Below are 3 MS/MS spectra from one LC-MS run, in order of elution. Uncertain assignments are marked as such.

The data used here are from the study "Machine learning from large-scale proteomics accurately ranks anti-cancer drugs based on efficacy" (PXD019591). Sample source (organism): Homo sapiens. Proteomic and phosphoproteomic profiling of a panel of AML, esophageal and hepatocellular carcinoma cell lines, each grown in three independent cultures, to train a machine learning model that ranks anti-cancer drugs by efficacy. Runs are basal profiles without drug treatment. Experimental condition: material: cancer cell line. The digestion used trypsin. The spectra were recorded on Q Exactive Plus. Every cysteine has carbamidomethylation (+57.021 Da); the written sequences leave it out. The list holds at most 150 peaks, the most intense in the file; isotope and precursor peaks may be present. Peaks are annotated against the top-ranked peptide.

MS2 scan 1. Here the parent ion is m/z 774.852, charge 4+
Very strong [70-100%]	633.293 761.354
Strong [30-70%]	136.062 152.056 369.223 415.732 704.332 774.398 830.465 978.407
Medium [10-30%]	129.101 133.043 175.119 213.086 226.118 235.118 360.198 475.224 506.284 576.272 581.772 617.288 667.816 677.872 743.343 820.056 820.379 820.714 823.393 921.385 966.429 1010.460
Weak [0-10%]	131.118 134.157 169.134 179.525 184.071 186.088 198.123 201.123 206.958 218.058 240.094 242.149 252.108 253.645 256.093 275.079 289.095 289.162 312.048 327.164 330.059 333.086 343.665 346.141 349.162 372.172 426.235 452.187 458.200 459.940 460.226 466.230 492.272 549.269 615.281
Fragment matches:
175.119  y1 +R
289.162  y2 +N
360.198  y3 +A
475.224  y4 +D
576.272  y5 +T
633.293  y6 +G
704.332  y7 +A
761.354  y8 +G
921.385  y9 +C
978.407  y10 +G
1010.460  b19^2
458.200  y4-17
615.281  y6-18
343.665  y7-18^2
743.343  y8-18
372.172  y8-18^2
452.187  y9-18^2
198.123  b2-98
966.429  b18-17^2
186.088  internal-AN
201.123  internal-VT
218.058  internal-GC
235.118  internal-PH
252.108  internal-HN
275.079  internal-GCG
289.095  internal-CGA
349.162  internal-PHN
133.043  immonium C(cam)
Call: S[Phospho]KSFEQVSGVTVPHNPSSAVGCGAGTDANR
Match confidence: 70%
Also possible: SKS[Phospho]FEQVSGVTVPHNPSSAVGCGAGTDANR [5%]; SKSFEQVS[Phospho]GVTVPHNPSSAVGCGAGTDANR [5%]; something else [20%]

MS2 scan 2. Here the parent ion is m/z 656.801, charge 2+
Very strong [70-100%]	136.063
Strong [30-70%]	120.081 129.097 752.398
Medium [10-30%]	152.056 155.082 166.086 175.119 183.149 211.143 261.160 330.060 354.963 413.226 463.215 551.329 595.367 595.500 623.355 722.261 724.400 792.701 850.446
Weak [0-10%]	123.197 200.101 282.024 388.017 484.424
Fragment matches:
166.086  y1 +F
200.101  b3 +GAA
413.226  b5 +GR
623.355  b7 +PL
752.398  b8 +E
463.215  y4-98
724.400  a8
120.081  immonium F
Call: GAAGRPLELS[Phospho]DF
Match confidence: 85%
Also possible: something else [15%]
Modified residues: phosphorylation on S10
Matched intensity: 32%
Bonds covered: 5 of 11
Order taken from the database: G1-A3, G4-R5, P6-L7, L9-D11

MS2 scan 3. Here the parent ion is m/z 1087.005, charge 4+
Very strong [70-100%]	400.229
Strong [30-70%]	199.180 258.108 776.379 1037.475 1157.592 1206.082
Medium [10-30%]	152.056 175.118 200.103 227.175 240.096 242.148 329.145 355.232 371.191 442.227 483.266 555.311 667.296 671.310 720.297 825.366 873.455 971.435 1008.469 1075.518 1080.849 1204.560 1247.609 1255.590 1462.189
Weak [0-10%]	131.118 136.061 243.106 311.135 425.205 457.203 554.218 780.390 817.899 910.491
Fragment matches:
175.118  y1 +R
400.229  y3 +PQ
971.435  y8
720.297  y12^2
825.366  y14^2 +PL
227.175  b2 +IL
355.232  b3 +Q
555.311  b5 +EA
910.491  b8 +QNL
483.266  y4-98
873.455  y8-98
1075.518  y10-98
1204.560  y11-98
671.310  y12-98^2
776.379  y14-98^2
1037.475  y19-98^2
780.390  b7-17
199.180  a2
200.103  internal-AQ
240.096  internal-QE-18
242.148  internal-LQ
243.106  internal-QN
258.108  internal-QE
311.135  internal-QEA-18
329.145  internal-QEA
371.191  internal-LQE
442.227  internal-LQEA
457.203  internal-QEAQ
Call: ILQEAQNLMALTNVDT[Phospho]PLKGGLNT[Phospho]PLHESDFSGVT[Phospho]PQR
Match confidence: 50%
Also possible: ILQEAQNLMALT[Phospho]NVDTPLKGGLNT[Phospho]PLHESDFSGVT[Phospho]PQR [20%]; ILQEAQNLMALT[Phospho]NVDT[Phospho]PLKGGLNTPLHESDFSGVT[Phospho]PQR [10%]; something else [20%]